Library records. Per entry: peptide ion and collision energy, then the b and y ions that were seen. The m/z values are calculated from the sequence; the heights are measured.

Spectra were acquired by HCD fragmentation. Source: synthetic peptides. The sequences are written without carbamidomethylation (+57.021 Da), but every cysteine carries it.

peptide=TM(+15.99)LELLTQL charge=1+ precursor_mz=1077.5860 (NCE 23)
  m/z:249.09 | intensity:4 | ann:b2
  m/z:361.21 | intensity:7 | ann:y3
  m/z:362.17 | intensity:6 | ann:b3
  m/z:474.29 | intensity:3 | ann:y4
  m/z:491.22 | intensity:21 | ann:b4
  m/z:587.38 | intensity:15 | ann:y5
  m/z:604.30 | intensity:58 | ann:b5
  m/z:716.42 | intensity:4 | ann:y6
  m/z:717.39 | intensity:100 | ann:b6
  m/z:818.43 | intensity:59 | ann:b7
  m/z:829.50 | intensity:7 | ann:y7
  m/z:946.49 | intensity:67 | ann:b8

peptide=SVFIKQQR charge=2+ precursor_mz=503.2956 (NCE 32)
  m/z:175.12 | intensity:15 | ann:y1
  m/z:187.11 | intensity:41 | ann:b2
  m/z:280.17 | intensity:15 | ann:y4(2+)
  m/z:303.18 | intensity:7 | ann:y2
  m/z:334.18 | intensity:38 | ann:b3
  m/z:336.71 | intensity:13 | ann:y5(2+)
  m/z:410.25 | intensity:91 | ann:y6(2+)
  m/z:431.24 | intensity:35 | ann:y3
  m/z:447.26 | intensity:2 | ann:b4
  m/z:459.78 | intensity:13 | ann:y7(2+)
  m/z:559.33 | intensity:100 | ann:y4
  m/z:672.42 | intensity:60 | ann:y5
  m/z:703.41 | intensity:1 | ann:b6
  m/z:819.48 | intensity:93 | ann:y6

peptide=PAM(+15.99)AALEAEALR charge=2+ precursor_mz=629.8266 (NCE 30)
  m/z:169.10 | intensity:55 | ann:b2
  m/z:175.12 | intensity:12 | ann:y1
  m/z:288.20 | intensity:5 | ann:y2
  m/z:316.13 | intensity:72 | ann:b3
  m/z:359.24 | intensity:15 | ann:y3
  m/z:387.17 | intensity:44 | ann:b4
  m/z:458.21 | intensity:43 | ann:b5
  m/z:488.28 | intensity:14 | ann:y4
  m/z:545.78 | intensity:17 | ann:y10(2+)
  m/z:559.32 | intensity:43 | ann:y5
  m/z:571.29 | intensity:18 | ann:b6
  m/z:581.30 | intensity:8 | ann:y11(2+)
  m/z:688.36 | intensity:70 | ann:y6
  m/z:700.33 | intensity:7 | ann:b7
  m/z:771.37 | intensity:3 | ann:b8
  m/z:801.45 | intensity:100 | ann:y7
  m/z:872.48 | intensity:79 | ann:y8
  m/z:900.41 | intensity:3 | ann:b9
  m/z:943.52 | intensity:89 | ann:y9
  m/z:971.45 | intensity:2 | ann:b10
  m/z:1090.56 | intensity:35 | ann:y10
  m/z:1161.59 | intensity:20 | ann:y11

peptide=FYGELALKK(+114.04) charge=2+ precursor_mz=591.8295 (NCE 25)
  m/z:261.16 | intensity:11 | ann:y1
  m/z:311.14 | intensity:36 | ann:b2
  m/z:368.16 | intensity:10 | ann:b3
  m/z:389.25 | intensity:14 | ann:y2
  m/z:436.76 | intensity:3 | ann:y7(2+)
  m/z:497.20 | intensity:13 | ann:b4
  m/z:502.33 | intensity:17 | ann:y3
  m/z:518.30 | intensity:11 | ann:y8(2+)
  m/z:573.37 | intensity:35 | ann:y4
  m/z:610.29 | intensity:6 | ann:b5
  m/z:681.32 | intensity:6 | ann:b6
  m/z:686.46 | intensity:32 | ann:y5
  m/z:794.41 | intensity:4 | ann:b7
  m/z:815.50 | intensity:9 | ann:y6
  m/z:872.52 | intensity:100 | ann:y7
  m/z:922.50 | intensity:1 | ann:b8
  m/z:1035.58 | intensity:8 | ann:y8

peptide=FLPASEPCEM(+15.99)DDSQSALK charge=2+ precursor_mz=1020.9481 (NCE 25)
  m/z:261.16 | intensity:2 | ann:b2
  m/z:358.21 | intensity:1 | ann:b3
  m/z:429.25 | intensity:2 | ann:b4
  m/z:633.36 | intensity:1 | ann:y6
  m/z:645.32 | intensity:5 | ann:b6
  m/z:698.79 | intensity:9 | ann:y12(2+)
  m/z:806.83 | intensity:2 | ann:y14(2+)
  m/z:890.87 | intensity:100 | ann:y16(2+)
  m/z:947.41 | intensity:2 | ann:y17(2+)
  m/z:1010.45 | intensity:1 | ann:y9
  m/z:1396.57 | intensity:26 | ann:y12
  m/z:1525.61 | intensity:3 | ann:y13
  m/z:1612.65 | intensity:4 | ann:y14
  m/z:1780.74 | intensity:2 | ann:y16

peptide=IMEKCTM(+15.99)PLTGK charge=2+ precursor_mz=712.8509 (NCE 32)
  m/z:147.11 | intensity:20 | ann:y1
  m/z:204.13 | intensity:67 | ann:y2
  m/z:245.13 | intensity:55 | ann:b2
  m/z:305.18 | intensity:85 | ann:y3
  m/z:374.17 | intensity:15 | ann:b3
  m/z:418.27 | intensity:9 | ann:y4
  m/z:455.70 | intensity:7 | ann:b7(2+)
  m/z:515.32 | intensity:100 | ann:y5
  m/z:526.27 | intensity:44 | ann:y9(2+)
  m/z:590.79 | intensity:38 | ann:y10(2+)
  m/z:611.29 | intensity:6 | ann:b10(2+)
  m/z:656.31 | intensity:63 | ann:y11(2+)
  m/z:662.30 | intensity:16 | ann:b5
  m/z:763.40 | intensity:33 | ann:y7
  m/z:910.38 | intensity:35 | ann:b7
  m/z:923.43 | intensity:69 | ann:y8
  m/z:1051.53 | intensity:34 | ann:y9
  m/z:1120.52 | intensity:8 | ann:b9
  m/z:1180.57 | intensity:39 | ann:y10
  m/z:1311.61 | intensity:6 | ann:y11

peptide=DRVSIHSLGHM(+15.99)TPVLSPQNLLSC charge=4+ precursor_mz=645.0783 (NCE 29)
  m/z:179.05 | intensity:83 | ann:y1
  m/z:266.08 | intensity:100 | ann:y2
  m/z:379.16 | intensity:10 | ann:y3
  m/z:398.21 | intensity:2 | ann:b7(2+)
  m/z:450.89 | intensity:7 | ann:b12(3+)
  m/z:551.79 | intensity:3 | ann:b10(2+)
  m/z:553.96 | intensity:5 | ann:b15(3+)
  m/z:571.32 | intensity:3 | ann:b5
  m/z:582.97 | intensity:19 | ann:b16(3+)
  m/z:615.32 | intensity:6 | ann:b17(3+)
  m/z:625.31 | intensity:6 | ann:b11(2+)
  m/z:658.01 | intensity:14 | ann:b18(3+)
  m/z:675.83 | intensity:15 | ann:b12(2+)
  m/z:696.02 | intensity:32 | ann:b19(3+)
  m/z:708.38 | intensity:3 | ann:b6
  m/z:733.72 | intensity:52 | ann:b20(3+)
  m/z:773.89 | intensity:29 | ann:b14(2+)
  m/z:795.41 | intensity:4 | ann:b7
  m/z:800.42 | intensity:16 | ann:b22(3+)
  m/z:821.43 | intensity:4 | ann:y22(3+)
  m/z:830.44 | intensity:42 | ann:b15(2+)
  m/z:873.95 | intensity:64 | ann:b16(2+)
  m/z:986.51 | intensity:14 | ann:b18(2+)
  m/z:1043.53 | intensity:16 | ann:b19(2+)
  m/z:1100.07 | intensity:5 | ann:b20(2+)

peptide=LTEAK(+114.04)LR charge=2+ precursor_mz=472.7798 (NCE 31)
  m/z:175.12 | intensity:9 | ann:y1
  m/z:215.14 | intensity:16 | ann:b2
  m/z:288.20 | intensity:10 | ann:y2
  m/z:301.19 | intensity:1 | ann:y4(2+)
  m/z:416.24 | intensity:6 | ann:y6(2+)
  m/z:530.34 | intensity:16 | ann:y3
  m/z:601.38 | intensity:53 | ann:y4
  m/z:657.36 | intensity:1 | ann:b5
  m/z:730.42 | intensity:100 | ann:y5
  m/z:831.47 | intensity:53 | ann:y6

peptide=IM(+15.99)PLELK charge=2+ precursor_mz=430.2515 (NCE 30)
  m/z:147.11 | intensity:11 | ann:y1
  m/z:260.20 | intensity:17 | ann:y2
  m/z:261.13 | intensity:9 | ann:b2
  m/z:300.19 | intensity:4 | ann:y5(2+)
  m/z:373.71 | intensity:4 | ann:y6(2+)
  m/z:389.24 | intensity:8 | ann:y3
  m/z:502.32 | intensity:6 | ann:y4
  m/z:599.38 | intensity:100 | ann:y5
  m/z:746.41 | intensity:11 | ann:y6

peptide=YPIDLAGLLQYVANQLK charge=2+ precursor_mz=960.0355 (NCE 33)
  m/z:147.11 | intensity:17 | ann:y1
  m/z:260.20 | intensity:10 | ann:y2
  m/z:261.12 | intensity:100 | ann:b2
  m/z:374.21 | intensity:29 | ann:b3
  m/z:489.23 | intensity:56 | ann:b4
  m/z:502.30 | intensity:15 | ann:y4
  m/z:573.34 | intensity:56 | ann:y5
  m/z:602.32 | intensity:10 | ann:b5
  m/z:672.40 | intensity:10 | ann:y6
  m/z:673.36 | intensity:12 | ann:b6
  m/z:835.47 | intensity:39 | ann:y7
  m/z:963.53 | intensity:34 | ann:y8
  m/z:1076.61 | intensity:44 | ann:y9
  m/z:1189.69 | intensity:12 | ann:y10
  m/z:1246.72 | intensity:68 | ann:y11
  m/z:1317.75 | intensity:34 | ann:y12
  m/z:1545.86 | intensity:12 | ann:y14

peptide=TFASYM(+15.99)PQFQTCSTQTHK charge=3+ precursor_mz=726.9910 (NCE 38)
  m/z:147.11 | intensity:25 | ann:y1
  m/z:249.12 | intensity:100 | ann:b2
  m/z:284.17 | intensity:38 | ann:y2
  m/z:320.16 | intensity:13 | ann:b3
  m/z:385.22 | intensity:24 | ann:y3
  m/z:513.28 | intensity:11 | ann:y4
  m/z:614.33 | intensity:17 | ann:y5
  m/z:701.36 | intensity:32 | ann:y6
  m/z:717.29 | intensity:4 | ann:b6
  m/z:731.84 | intensity:29 | ann:y12(2+)
  m/z:861.39 | intensity:35 | ann:y7
  m/z:962.44 | intensity:52 | ann:y8
  m/z:1090.49 | intensity:20 | ann:y9
  m/z:1237.56 | intensity:42 | ann:y10
  m/z:1462.67 | intensity:25 | ann:y12